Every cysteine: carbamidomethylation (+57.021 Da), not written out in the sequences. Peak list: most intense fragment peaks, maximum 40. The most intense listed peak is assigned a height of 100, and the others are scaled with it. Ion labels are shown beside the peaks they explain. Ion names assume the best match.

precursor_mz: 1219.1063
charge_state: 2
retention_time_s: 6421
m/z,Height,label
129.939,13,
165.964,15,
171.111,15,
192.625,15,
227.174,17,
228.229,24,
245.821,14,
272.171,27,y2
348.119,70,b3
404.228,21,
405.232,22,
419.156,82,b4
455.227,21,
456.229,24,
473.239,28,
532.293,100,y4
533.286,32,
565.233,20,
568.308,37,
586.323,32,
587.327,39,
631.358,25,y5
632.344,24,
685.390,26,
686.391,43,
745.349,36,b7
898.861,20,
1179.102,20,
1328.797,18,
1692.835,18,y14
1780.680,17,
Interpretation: (fo)-FDGALNVDLTEFQTNLVPYPR
Confidence in the match: 0.40
Competing matches: other - 0.60
Observed mass: 2436.198 Da

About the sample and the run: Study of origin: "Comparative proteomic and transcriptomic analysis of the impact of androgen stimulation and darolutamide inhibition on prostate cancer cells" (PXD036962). The analysed material came from Homo sapiens. Recorded for this sample: strain: VCaP; material: prostate cancer cell line. The peptides result from digestion with trypsin. MS/MS on Q Exactive Plus, fragmentation by HCD.